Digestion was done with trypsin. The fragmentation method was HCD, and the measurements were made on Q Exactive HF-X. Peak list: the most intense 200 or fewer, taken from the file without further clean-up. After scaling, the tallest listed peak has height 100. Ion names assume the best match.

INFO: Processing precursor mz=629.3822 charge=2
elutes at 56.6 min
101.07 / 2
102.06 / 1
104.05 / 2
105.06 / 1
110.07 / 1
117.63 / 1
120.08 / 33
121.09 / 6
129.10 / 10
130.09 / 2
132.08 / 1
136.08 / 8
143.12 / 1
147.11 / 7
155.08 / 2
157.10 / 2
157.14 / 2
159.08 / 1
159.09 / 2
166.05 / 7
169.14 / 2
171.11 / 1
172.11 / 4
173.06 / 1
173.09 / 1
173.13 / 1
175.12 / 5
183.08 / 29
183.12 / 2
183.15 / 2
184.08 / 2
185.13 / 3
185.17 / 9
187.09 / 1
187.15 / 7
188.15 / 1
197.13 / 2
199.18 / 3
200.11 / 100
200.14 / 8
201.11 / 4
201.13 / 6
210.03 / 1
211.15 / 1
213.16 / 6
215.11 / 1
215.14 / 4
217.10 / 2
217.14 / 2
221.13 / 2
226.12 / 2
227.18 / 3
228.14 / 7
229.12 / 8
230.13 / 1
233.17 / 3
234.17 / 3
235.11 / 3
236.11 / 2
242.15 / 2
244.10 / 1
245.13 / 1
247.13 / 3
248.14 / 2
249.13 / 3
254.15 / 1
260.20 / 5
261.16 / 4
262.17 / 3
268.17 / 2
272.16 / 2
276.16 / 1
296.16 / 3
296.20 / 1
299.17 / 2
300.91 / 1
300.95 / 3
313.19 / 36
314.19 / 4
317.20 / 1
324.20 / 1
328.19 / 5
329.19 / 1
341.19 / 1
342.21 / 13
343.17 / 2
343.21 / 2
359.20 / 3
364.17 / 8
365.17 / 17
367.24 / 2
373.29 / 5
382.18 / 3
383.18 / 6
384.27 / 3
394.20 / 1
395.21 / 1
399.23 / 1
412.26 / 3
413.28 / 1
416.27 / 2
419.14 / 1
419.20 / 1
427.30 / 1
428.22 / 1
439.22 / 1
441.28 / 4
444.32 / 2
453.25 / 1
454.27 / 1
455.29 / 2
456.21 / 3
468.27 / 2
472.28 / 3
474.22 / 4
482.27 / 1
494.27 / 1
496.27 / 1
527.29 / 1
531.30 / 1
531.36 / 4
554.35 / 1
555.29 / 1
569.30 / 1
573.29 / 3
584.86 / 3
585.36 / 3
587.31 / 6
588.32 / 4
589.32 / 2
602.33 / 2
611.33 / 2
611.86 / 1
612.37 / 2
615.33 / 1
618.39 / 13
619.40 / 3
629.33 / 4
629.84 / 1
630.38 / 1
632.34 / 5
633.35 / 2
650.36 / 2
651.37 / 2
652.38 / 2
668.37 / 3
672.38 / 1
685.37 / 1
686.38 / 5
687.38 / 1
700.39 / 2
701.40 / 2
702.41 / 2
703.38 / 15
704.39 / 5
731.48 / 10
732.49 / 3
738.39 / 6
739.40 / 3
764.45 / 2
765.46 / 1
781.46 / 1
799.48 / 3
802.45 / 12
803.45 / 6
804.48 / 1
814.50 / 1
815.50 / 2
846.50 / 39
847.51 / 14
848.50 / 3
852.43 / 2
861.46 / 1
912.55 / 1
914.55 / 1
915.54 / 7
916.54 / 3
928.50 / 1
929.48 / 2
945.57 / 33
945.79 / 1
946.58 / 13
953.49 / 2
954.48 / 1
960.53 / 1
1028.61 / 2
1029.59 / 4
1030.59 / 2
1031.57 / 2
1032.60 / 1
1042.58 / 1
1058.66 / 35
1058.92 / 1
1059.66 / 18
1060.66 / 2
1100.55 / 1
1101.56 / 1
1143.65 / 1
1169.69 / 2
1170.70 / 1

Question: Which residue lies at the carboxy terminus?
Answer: K, lysine.

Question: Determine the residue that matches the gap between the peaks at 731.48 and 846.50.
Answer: Difference 115.02, in line with aspartate (D) (residue mass 115.03).

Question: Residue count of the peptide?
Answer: Length: 12 residues.

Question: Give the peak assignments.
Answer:
ion	m/z
Imm-Q	101.07
y1-H2O+	129.10
y1-NH3+	130.09
y1+	147.11
int(AL-CO)	157.14
int(SA)	159.08
a2+	172.11
int(IS-CO)	173.13
b2-NH3+	183.08
int(IS-H2O)	183.12
b2-NH3+ iso1	184.08
int(AL)	185.13
int(LV-CO)	185.17
int(LL-CO)	199.18
b2+	200.11
b2+ iso1	201.11
int(IS)	201.13
int(LV)	213.16
int(VD)	215.11
int(LL)	227.18
int(DI)	229.12
int(QL)	242.15
int(SAL-H2O)	254.15
y2+	260.20
int(SAL)	272.16
b3-NH3+	296.16
b3+	313.19
b3+ iso1	314.19
int(LVD)	328.19
int(ISSA)	359.20
y3+	373.29
a4+	384.27
b4+	412.26
y4-NH3+	427.30
int(LVDI)	441.28
y4+	444.32
b5+	527.29
y5+	531.36
y11-H2O++	584.86
y11-H2O++ iso1	585.36
y6+	618.39
y7+	731.48
y8+	846.50
y8+ iso1	847.51
y9+	945.57
y9+ iso1	946.58
y10+	1058.66
y10+ iso1	1059.66
y10+ iso2	1060.66
y11-NH3+	1169.69
y11-NH3+ iso1	1170.70

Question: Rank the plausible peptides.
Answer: AQLVDISSALLK, 99%
Likely interfering peptide: NLDVILGLENR (2+), giving y1+ 175.12, b2+ 228.14, b3+ 343.17, y4+ 531.30, y5+ 588.32, y6+ 701.40